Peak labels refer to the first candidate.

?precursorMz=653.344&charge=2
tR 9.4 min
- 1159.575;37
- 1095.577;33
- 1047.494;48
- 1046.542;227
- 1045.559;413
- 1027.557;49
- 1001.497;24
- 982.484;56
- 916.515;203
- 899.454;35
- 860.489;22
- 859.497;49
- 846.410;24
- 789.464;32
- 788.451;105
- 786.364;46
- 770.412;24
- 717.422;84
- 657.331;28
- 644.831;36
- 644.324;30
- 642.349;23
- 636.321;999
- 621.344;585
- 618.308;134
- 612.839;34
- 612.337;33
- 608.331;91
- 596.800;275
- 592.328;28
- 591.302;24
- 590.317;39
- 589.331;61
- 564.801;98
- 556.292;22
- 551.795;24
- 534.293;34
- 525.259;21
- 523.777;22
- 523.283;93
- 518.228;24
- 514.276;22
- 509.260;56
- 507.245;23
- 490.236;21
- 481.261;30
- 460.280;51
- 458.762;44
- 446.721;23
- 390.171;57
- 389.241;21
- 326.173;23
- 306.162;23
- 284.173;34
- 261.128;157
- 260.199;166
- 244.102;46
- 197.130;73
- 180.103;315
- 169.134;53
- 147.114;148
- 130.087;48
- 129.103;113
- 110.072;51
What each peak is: y1+ +K at 147.114; y2+ +L at 260.199; y3+ +E at 389.241; y4+ +A at 460.280; y6+ +KE at 717.422; y7+ +A at 788.451; y8+ +A at 859.497; y9+ +G at 916.515; y9++ at 458.762; y10+ +E at 1045.559; y10++ at 523.283; y11++ +M(ox) at 596.800; b2+ +LM(ox) at 261.128; b3+ +E at 390.171; b5+ +GA at 518.228; b8+ +AKE at 846.410; b11+ +AEL at 1159.575; y1-H2O+ at 129.103; y1-NH3+ at 130.087; y10-H2O+ at 1027.557; y10-H2O++ at 514.276; y11-CH4SO++ at 564.801; b2-CH4SO+ at 197.130; b3-CH4SO+ at 326.173; b10-CH4SO+ at 982.484; b11-CH4SO+ at 1095.577; a5+ at 490.236; precursor-CH4SO++ at 621.344; precursor-NH3++ at 644.831
First choice: LM(ox)EGAAKEAELK (firm, 99%)
PTMs: oxidation on M2
Elemental formula: C55H96N14O20S
Monoisotopic mass: 1304.6646 Da
Matched intensity: 53%
Bond coverage: 10 of 11
Source protein: sulfate adenylyltransferase (sat, A0A4P6HMC6)
Position in protein: 17-28
Precursor neutral mass: 1304.673 Da

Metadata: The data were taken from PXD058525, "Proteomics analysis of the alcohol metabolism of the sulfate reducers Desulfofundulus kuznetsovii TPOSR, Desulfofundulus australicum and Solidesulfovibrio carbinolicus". Experimental condition: material: cells; genotype: wild type; treatment: electron donor: ethanol; dose: 20 mM; medium: sulfate basal medium with cobalt and vitamin B12; time: mid-exponential phase. Enzyme: trypsin. The peptide ions were fragmented by HCD; the mass spectrometer was Orbitrap Exploris 480.